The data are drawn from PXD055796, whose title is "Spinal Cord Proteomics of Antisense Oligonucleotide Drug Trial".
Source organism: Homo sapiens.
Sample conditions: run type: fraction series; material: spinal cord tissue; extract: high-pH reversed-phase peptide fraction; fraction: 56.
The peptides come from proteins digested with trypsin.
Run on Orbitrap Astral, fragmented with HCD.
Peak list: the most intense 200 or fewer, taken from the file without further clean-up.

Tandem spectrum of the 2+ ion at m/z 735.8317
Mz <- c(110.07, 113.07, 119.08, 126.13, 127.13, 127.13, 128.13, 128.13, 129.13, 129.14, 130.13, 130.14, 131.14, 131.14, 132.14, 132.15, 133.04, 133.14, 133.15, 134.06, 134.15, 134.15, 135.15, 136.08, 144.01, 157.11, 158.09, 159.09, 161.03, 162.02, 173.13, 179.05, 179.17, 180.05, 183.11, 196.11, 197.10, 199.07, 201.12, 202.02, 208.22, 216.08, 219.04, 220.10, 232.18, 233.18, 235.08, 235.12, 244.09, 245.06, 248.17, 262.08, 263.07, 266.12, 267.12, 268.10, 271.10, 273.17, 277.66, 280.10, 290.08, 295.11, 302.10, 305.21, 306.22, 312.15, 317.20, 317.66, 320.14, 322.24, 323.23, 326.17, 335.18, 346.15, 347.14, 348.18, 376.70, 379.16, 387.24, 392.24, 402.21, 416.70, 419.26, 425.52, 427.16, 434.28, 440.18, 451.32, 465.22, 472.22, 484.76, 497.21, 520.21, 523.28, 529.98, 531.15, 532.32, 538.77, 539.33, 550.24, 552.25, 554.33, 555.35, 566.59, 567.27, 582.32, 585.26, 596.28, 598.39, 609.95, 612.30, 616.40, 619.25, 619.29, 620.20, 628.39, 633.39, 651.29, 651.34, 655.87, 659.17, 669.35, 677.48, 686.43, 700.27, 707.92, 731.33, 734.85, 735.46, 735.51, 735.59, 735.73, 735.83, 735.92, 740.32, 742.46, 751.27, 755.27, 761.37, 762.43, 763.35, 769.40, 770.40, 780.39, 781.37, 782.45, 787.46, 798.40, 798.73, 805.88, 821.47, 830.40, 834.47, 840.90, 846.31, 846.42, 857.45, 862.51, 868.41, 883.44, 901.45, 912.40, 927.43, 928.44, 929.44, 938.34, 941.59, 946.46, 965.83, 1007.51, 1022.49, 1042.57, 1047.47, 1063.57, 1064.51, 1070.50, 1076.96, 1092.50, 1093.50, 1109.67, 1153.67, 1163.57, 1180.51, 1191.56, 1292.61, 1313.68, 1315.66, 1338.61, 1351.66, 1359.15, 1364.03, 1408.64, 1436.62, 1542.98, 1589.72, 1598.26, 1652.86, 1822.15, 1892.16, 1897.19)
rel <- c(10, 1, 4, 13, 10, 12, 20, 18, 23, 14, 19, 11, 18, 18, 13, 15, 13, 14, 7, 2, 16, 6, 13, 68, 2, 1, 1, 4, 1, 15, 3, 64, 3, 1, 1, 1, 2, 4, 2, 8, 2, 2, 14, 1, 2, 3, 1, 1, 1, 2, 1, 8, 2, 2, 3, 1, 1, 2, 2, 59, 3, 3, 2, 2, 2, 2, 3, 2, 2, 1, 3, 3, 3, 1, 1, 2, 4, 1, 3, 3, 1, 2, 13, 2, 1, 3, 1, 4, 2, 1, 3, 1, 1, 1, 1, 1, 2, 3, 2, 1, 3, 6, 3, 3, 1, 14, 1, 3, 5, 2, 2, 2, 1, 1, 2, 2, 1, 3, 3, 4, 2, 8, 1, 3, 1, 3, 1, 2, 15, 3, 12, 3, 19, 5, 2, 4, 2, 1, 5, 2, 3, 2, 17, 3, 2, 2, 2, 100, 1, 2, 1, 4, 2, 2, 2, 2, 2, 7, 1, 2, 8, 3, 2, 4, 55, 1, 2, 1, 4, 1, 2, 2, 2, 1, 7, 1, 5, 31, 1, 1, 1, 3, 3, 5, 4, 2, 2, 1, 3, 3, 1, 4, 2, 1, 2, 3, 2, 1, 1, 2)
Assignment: (tmtpro)-NYSEMYVTC(cam) - confident, 99%
Chemical formula: C57[13C]7H96N12[15N]2O21S2
Theoretical neutral mass: 1469.6491 Da
Precursor error: -0.2 ppm
Share of listed intensity explained: 65%
Backbone bonds with an ion: 8 of 8
From protein: Regucalcin (RGN, Q15493)
Species: Homo sapiens
Measured neutral mass: 1469.649 Da
Residues whose order the peaks leave open: none
Peak labels: tag reporter at 126.13; tag reporter at 127.13; tag reporter at 127.13; tag reporter at 128.13; tag reporter at 128.13; tag reporter at 129.13; tag reporter at 129.14; tag reporter at 130.13; tag reporter at 130.14; tag reporter at 131.14; tag reporter at 131.14; tag reporter at 132.14; tag reporter at 132.15; imm C(cam) at 133.04; tag reporter at 133.14; tag reporter at 133.15; tag reporter at 134.15; tag reporter at 134.15; tag reporter at 135.15; imm Y at 136.08; internal VT-CO at 173.13; y1 at 179.05; internal VT-H2O at 183.11; internal VT at 201.12; y2-H2O at 262.08; y2 at 280.10; internal MY at 295.11; intact tag at 305.21; y3 at 379.16; b1 at 419.26; b2 at 582.32; b3-H2O at 651.34; b3 at 669.35; p++ at 735.83; a4 at 770.40; b4-H2O at 780.39; b4-NH3 at 781.37; b4 at 798.40; b5-NH3 at 912.40; b5 at 929.44; b6 at 1092.50; b6 13C at 1093.50; a7 at 1163.57; b7 at 1191.56; b8 at 1292.61